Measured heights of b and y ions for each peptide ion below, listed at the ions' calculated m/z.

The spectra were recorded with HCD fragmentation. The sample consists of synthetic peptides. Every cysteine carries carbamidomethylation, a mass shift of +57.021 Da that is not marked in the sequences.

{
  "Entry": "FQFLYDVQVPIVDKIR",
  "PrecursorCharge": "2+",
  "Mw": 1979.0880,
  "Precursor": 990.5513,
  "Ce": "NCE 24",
  "mz": [1444.816, 1281.753, 1166.726, 1140.572, 1067.657, 1041.504, 939.599, 917.017, 913.445, 852.988, 840.530, 814.377, 722.912, 699.350, 536.287, 423.203, 416.298, 276.134, 175.119],
  "y": [240, 310, 210, 300, 450, 70, 330, 50, 170, 300, 999, 210, 50, 70, 190, 270, 50, 250, 30],
  "annotation": ["y12", "y11", "y10", "b9", "y9", "b8", "y8", "y15 2+", "b7", "y14 2+", "y7", "b6", "y12 2+", "b5", "b4", "b3", "y3", "b2", "y1"]
}

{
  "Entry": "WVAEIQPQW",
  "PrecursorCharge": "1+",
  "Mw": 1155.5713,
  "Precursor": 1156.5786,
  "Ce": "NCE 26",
  "mz": [952.489, 871.431, 824.430, 800.394, 727.377, 671.351, 599.319, 558.267, 486.235, 430.208, 357.192, 333.156, 286.155],
  "y": [90, 50, 40, 20, 729, 30, 320, 290, 290, 999, 70, 110, 90],
  "annotation": ["b8", "y7", "b7", "y6", "b6", "y5", "b5", "y4", "b4", "y3", "b3", "y2", "b2"]
}

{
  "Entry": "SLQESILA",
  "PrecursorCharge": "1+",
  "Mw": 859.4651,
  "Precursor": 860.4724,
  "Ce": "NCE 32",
  "mz": [658.341, 545.257, 458.225, 329.182, 203.139, 201.123],
  "y": [205, 588, 739, 999, 178, 643],
  "annotation": ["b6", "b5", "b4", "b3", "y2", "b2"]
}